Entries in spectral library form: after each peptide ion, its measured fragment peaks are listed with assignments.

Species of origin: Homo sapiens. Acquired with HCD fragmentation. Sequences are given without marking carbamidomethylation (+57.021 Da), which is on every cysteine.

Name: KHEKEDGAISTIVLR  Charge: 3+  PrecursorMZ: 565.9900
110.072 Th, 6 "Imm-H"
116.071 Th, 2
129.103 Th, 25
136.076 Th, 2
157.134 Th, 3
175.119 Th, 11 "y1+"
187.145 Th, 3
189.087 Th, 4 "ST internal"
201.124 Th, 3 "IS internal"
225.099 Th, 2
231.125 Th, 10
240.135 Th, 3
244.094 Th, 2 "DGA internal"
266.161 Th, 4 "b2+"
267.110 Th, 7 "HE internal"
271.176 Th, 3 "y2-NH3+"
284.161 Th, 4
288.204 Th, 7 "y2+"
370.173 Th, 3
377.193 Th, 4 "b3-H2O+"
387.272 Th, 23 "y3+"
395.206 Th, 7 "b3+"
425.708 Th, 3
426.717 Th, 8
430.105 Th, 2
434.221 Th, 7
439.213 Th, 4 "b8-H2O++"
448.218 Th, 24 "b8++"
464.958 Th, 4
481.759 Th, 3
482.250 Th, 4
490.763 Th, 18
496.252 Th, 4 "b9-NH3++"
500.357 Th, 24 "y4+"
504.273 Th, 4
504.760 Th, 16 "b9++"
523.289 Th, 4 "y14+++"
553.978 Th, 4
560.315 Th, 3 "p-NH3+++"
589.797 Th, 2 "b11-H2O++"
601.404 Th, 32 "y5+"
639.274 Th, 2
652.421 Th, 6
653.411 Th, 3
670.424 Th, 4 "y6-H2O+"
688.436 Th, 100 "y6+"
716.394 Th, 3
766.405 Th, 3
767.331 Th, 7
768.353 Th, 4
784.426 Th, 19 "y14++"
801.521 Th, 18 "y7+"
872.561 Th, 2 "y8+"
877.420 Th, 3 "b8-H2O+"
878.410 Th, 4 "b8-NH3+"
880.419 Th, 3
895.426 Th, 25 "b8+"
929.586 Th, 6 "y9+"
930.576 Th, 3
944.419 Th, 3
1008.517 Th, 6 "b9+"
1044.609 Th, 4 "y10+"
1173.653 Th, 3 "y11+"
1301.745 Th, 3 "y12+"
Confidence: good, 90%

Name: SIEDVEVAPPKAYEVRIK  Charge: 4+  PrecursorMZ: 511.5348
102.055 Th, 16 "Imm-E"
104.053 Th, 12
110.072 Th, 7
120.081 Th, 17
128.107 Th, 7
129.103 Th, 30 "y1-H2O+"
130.066 Th, 6
130.087 Th, 13 "y1-NH3+"
132.081 Th, 26
136.076 Th, 16 "Imm-Y"
141.102 Th, 8 "AP-CO internal"
147.113 Th, 23 "y1+"
157.134 Th, 12
159.092 Th, 5
169.097 Th, 8 "AP internal"
171.114 Th, 6 "VA internal"
173.129 Th, 100 "a2+"
183.113 Th, 6 "b2-H2O+"
187.087 Th, 17
187.106 Th, 11
199.072 Th, 5
200.139 Th, 5 "y3-NH3++"
201.124 Th, 25 "b2+"
216.113 Th, 39
227.067 Th, 6 "ED-H2O internal"
229.118 Th, 12 "VE internal"
233.129 Th, 5
244.108 Th, 35
245.077 Th, 15 "ED internal"
246.090 Th, 7
258.145 Th, 6
261.124 Th, 6
276.156 Th, 5
278.114 Th, 7
298.140 Th, 10
323.208 Th, 5 "PPK internal"
326.135 Th, 10 "EDV-H2O internal"
344.147 Th, 7 "EDV internal"
358.152 Th, 6
389.240 Th, 13
391.198 Th, 8
400.909 Th, 7 "y10+++"
455.179 Th, 10
502.324 Th, 8
515.367 Th, 5 "y4+"
536.813 Th, 9
552.334 Th, 17 "y9++"
586.367 Th, 19
600.860 Th, 91 "y10++"
636.378 Th, 26 "y11++"
665.385 Th, 13
674.258 Th, 9
680.025 Th, 5
685.910 Th, 14 "y12++"
690.368 Th, 6
741.426 Th, 6 "y13-H2O++"
750.430 Th, 23 "y13++"
762.403 Th, 9
779.431 Th, 62
799.965 Th, 7 "y14++"
807.470 Th, 7 "y6+"
878.513 Th, 10 "y7+"
1103.668 Th, 12 "y9+"
1104.652 Th, 8
Confidence: firm, 99%

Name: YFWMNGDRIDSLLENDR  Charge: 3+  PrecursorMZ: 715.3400
120.081 Th, 21 "Imm-F"
129.103 Th, 3
136.076 Th, 44 "Imm-Y"
147.113 Th, 2
159.092 Th, 27 "Imm-W"
175.087 Th, 2
175.119 Th, 13 "y1+"
187.145 Th, 7
199.181 Th, 3
214.120 Th, 3
245.131 Th, 2
249.160 Th, 3
255.020 Th, 2
262.137 Th, 2
283.145 Th, 53 "a2+"
288.204 Th, 2
294.952 Th, 3
311.139 Th, 17 "b2+"
313.026 Th, 2
353.180 Th, 2
383.194 Th, 2
386.982 Th, 2
403.237 Th, 3
404.187 Th, 2 "y3+"
439.951 Th, 2
471.229 Th, 2
494.138 Th, 2
497.219 Th, 7 "b3+"
501.242 Th, 2
501.461 Th, 2
509.274 Th, 4
533.231 Th, 7 "y4+"
554.182 Th, 2
615.828 Th, 10 "y10++"
616.339 Th, 2
643.391 Th, 4
646.319 Th, 10 "y5+"
701.855 Th, 12 "y12++"
750.367 Th, 3 "y13-NH3++"
758.872 Th, 28 "y13++"
759.374 Th, 29 "y13++ 13C"
775.394 Th, 2
813.367 Th, 9
816.390 Th, 3
824.394 Th, 51 "y14++"
845.535 Th, 2
846.435 Th, 16 "y7+"
872.464 Th, 3
893.985 Th, 8
908.430 Th, 4 "y15-H2O++"
908.919 Th, 9 "y15-NH3++"
917.431 Th, 100 "y15++"
917.605 Th, 4
926.452 Th, 8
957.496 Th, 3
967.508 Th, 3
973.502 Th, 8
974.490 Th, 6
990.970 Th, 19 "y16++"
1017.517 Th, 4
1026.546 Th, 2
1077.450 Th, 2
1102.550 Th, 3
1641.814 Th, 2
Confidence: good, 90%

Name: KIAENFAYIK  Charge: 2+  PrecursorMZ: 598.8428
120.083 Th, 8 "Imm-F"
129.104 Th, 100 "y1-H2O+"
130.088 Th, 13 "y1-NH3+"
136.078 Th, 17 "Imm-Y"
147.115 Th, 20 "y1+"
155.120 Th, 3
171.079 Th, 4
175.122 Th, 3
187.147 Th, 2
197.168 Th, 18
214.089 Th, 10
214.194 Th, 3 "a2+"
216.138 Th, 3
219.082 Th, 4
224.178 Th, 5 "b2-H2O+"
225.163 Th, 3 "b2-NH3+"
242.190 Th, 9 "b2+"
246.159 Th, 5
260.201 Th, 15 "y2+"
262.121 Th, 4 "NF internal"
285.232 Th, 2 "a3+"
313.227 Th, 2 "b3+"
315.134 Th, 4 "AEN internal"
333.160 Th, 4 "NFA internal"
416.268 Th, 2
423.266 Th, 13 "y3+"
444.194 Th, 3
454.978 Th, 4
462.207 Th, 6 "AENF internal"
464.967 Th, 3
490.968 Th, 1
494.303 Th, 6 "y4+"
496.225 Th, 4 "NFAY internal"
516.219 Th, 3
533.244 Th, 7
539.288 Th, 2 "b5-NH3+"
547.295 Th, 2
590.833 Th, 1
602.335 Th, 4
608.244 Th, 2
625.270 Th, 2
641.373 Th, 6 "y5+"
651.286 Th, 3
666.342 Th, 4
668.310 Th, 2
679.282 Th, 5
696.306 Th, 7
703.385 Th, 7 "b6+"
755.421 Th, 10 "y6+"
757.400 Th, 4 "b7-NH3+"
774.423 Th, 15 "b7+"
792.366 Th, 5
809.395 Th, 4
884.464 Th, 10 "y7+"
903.487 Th, 5
909.498 Th, 4 "a8+"
920.462 Th, 3 "b8-NH3+"
937.492 Th, 19 "b8+"
955.501 Th, 83 "y8+"
1022.574 Th, 2 "a9+"
1050.583 Th, 6 "b9+"
1051.572 Th, 3 "y9-NH3+"
1068.590 Th, 28 "y9+"
1078.572 Th, 2
Confidence: firm, 99%

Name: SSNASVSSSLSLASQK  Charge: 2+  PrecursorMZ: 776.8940
186.087 Th, 1
234.134 Th, 1
235.119 Th, 36
256.146 Th, 2
272.175 Th, 4
274.129 Th, 6
284.139 Th, 8
289.114 Th, 3 "b3+"
300.170 Th, 4
357.176 Th, 1
360.151 Th, 3 "b4+"
362.203 Th, 3 "y3+"
397.223 Th, 5
403.187 Th, 22
412.141 Th, 1
421.197 Th, 3
429.171 Th, 2 "b5-H2O+"
430.164 Th, 1
433.240 Th, 3 "y4+"
447.182 Th, 1 "b5+"
468.260 Th, 2
516.271 Th, 3
526.229 Th, 2
527.223 Th, 1
528.241 Th, 4 "b6-H2O+"
534.281 Th, 3
543.256 Th, 6
546.326 Th, 1 "y5+"
587.308 Th, 2
605.318 Th, 2
633.359 Th, 3 "y6+"
640.308 Th, 16
687.372 Th, 4
746.437 Th, 1 "y7+"
749.374 Th, 1
759.356 Th, 100
833.471 Th, 3 "y8+"
920.504 Th, 4 "y9+"
1007.535 Th, 14 "y10+"
1106.604 Th, 5 "y11+"
1193.636 Th, 7 "y12+"
1264.676 Th, 1 "y13+"
Confidence: firm, 99%